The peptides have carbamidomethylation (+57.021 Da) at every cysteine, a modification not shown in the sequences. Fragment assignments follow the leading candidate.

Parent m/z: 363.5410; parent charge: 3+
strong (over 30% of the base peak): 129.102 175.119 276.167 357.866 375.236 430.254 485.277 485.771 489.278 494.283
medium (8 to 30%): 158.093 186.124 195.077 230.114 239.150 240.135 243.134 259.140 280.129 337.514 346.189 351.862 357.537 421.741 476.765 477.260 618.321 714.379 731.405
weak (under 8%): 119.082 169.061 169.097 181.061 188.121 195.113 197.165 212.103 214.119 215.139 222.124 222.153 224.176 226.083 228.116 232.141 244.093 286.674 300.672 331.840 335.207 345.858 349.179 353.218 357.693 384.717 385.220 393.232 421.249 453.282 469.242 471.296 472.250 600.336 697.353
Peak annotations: 175.119 -> y1, 276.167 -> y2, 375.236 -> y3, 188.121 -> y3++, 489.278 -> y4, 618.321 -> y5, 731.405 -> y6, 430.254 -> y7++, 494.283 -> y8++, 230.114 -> b2, 471.296 -> b4, 600.336 -> b5, 300.672 -> b5++, 714.379 -> b6, 357.693 -> b6++, 158.093 -> y1-NH3, 259.140 -> y2-NH3, 472.250 -> y4-NH3, 421.249 -> y7-H2O++, 421.741 -> y7-NH3++, 485.277 -> y8-H2O++, 485.771 -> y8-NH3++, 212.103 -> b2-H2O, 453.282 -> b4-H2O, 697.353 -> b6-NH3, 349.179 -> b6-NH3++, 357.537 -> precursor-H2O+++, 357.866 -> precursor-NH3+++, 186.124 -> internal-NV-CO, 214.119 -> internal-NV, 215.139 -> internal-LE-CO, 226.083 -> internal-EN-H2O, 243.134 -> internal-LE, 244.093 -> internal-EN
Best match: TQKLENVTR
Chance of being right: 99%
Other contenders: none
Calculated mass: 1087.5986 Da | Intensity explained: 73% | Backbone bonds with an ion: 8 of 8 | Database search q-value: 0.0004 | Measured neutral mass: 1087.601 Da | Residues whose order the peaks leave open: none

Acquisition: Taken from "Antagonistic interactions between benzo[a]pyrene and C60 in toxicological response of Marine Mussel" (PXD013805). The sample was prepared from Mytilus galloprovincialis. Enzymatic digestion was performed using trypsin. The measurements were made on LTQ Orbitrap Velos.